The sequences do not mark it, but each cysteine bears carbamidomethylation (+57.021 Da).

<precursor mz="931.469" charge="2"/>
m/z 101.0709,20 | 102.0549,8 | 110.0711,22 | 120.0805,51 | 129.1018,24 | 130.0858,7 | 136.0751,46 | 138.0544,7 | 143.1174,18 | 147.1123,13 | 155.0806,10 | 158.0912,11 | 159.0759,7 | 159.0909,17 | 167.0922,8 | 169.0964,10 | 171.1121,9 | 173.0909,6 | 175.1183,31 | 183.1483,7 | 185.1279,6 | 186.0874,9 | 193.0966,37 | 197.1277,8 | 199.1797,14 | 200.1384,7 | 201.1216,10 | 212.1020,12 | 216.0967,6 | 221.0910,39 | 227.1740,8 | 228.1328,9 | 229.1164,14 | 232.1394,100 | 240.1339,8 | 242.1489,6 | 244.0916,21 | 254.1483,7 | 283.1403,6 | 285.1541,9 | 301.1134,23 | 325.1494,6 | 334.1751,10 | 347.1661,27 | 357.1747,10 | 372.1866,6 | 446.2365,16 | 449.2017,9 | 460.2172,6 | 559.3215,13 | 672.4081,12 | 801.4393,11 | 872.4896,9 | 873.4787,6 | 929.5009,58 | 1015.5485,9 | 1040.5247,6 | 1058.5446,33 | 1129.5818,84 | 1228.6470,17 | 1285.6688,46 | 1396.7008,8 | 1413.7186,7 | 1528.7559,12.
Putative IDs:
1. GYIDQGVAEGAELLVDGR, secure, 99%
Modifications: none; Molecular formula: C80H128N22O29; Intensity explained: 74%; Cleavages seen: 15 of 17; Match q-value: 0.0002; Observed mass: 1860.923 Da
Interpreted peaks:
m/z 101.0709,20 (imm. Q) | 102.0549,8 (imm. E) | 110.0711,22 (n/a) | 120.0805,51 (n/a) | 129.1018,24 (n/a) | 130.0858,7 (n/a) | 136.0751,46 (imm. Y) | 138.0544,7 (n/a) | 143.1174,18 (int. VA-CO) | 147.1123,13 (n/a) | 155.0806,10 (n/a) | 158.0912,11 (y1-NH3) | 159.0759,7 (n/a) | 159.0909,17 (n/a) | 167.0922,8 (n/a) | 169.0964,10 (n/a) | 171.1121,9 (int. VA) | 173.0909,6 (n/a) | 175.1183,31 (y1) | 183.1483,7 (n/a) | 185.1279,6 (n/a) | 186.0874,9 (int. QG) | 193.0966,37 (a2) | 197.1277,8 (n/a) | 199.1797,14 (int. LL-CO) | 200.1384,7 (n/a) | 201.1216,10 (int. ID-CO) | 212.1020,12 (n/a) | 216.0967,6 (int. DQ-CO) | 221.0910,39 (b2) | 227.1740,8 (int. LL) | 228.1328,9 (int. GVA) | 229.1164,14 (int. ID) | 232.1394,100 (y2) | 240.1339,8 (n/a) | 242.1489,6 (n/a) | 244.0916,21 (int. DQ) | 254.1483,7 (n/a) | 283.1403,6 (n/a) | 285.1541,9 (int. QGV) | 301.1134,23 (int. DQG) | 325.1494,6 (n/a) | 334.1751,10 (b3) | 347.1661,27 (y3) | 357.1747,10 (int. IDQ) | 372.1866,6 (n/a) | 446.2365,16 (y4) | 449.2017,9 (b4) | 460.2172,6 (n/a) | 559.3215,13 (y5) | 672.4081,12 (y6) | 801.4393,11 (y7) | 872.4896,9 (n/a) | 873.4787,6 (n/a) | 929.5009,58 (y9) | 1015.5485,9 (n/a) | 1040.5247,6 (y10-H2O) | 1058.5446,33 (y10) | 1129.5818,84 (y11) | 1228.6470,17 (y12) | 1285.6688,46 (y13) | 1396.7008,8 (y14-NH3) | 1413.7186,7 (y14) | 1528.7559,12 (y15).

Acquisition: Cleavage enzyme: trypsin. The measurements used Q Exactive HF as the mass spectrometer and HCD for fragmentation.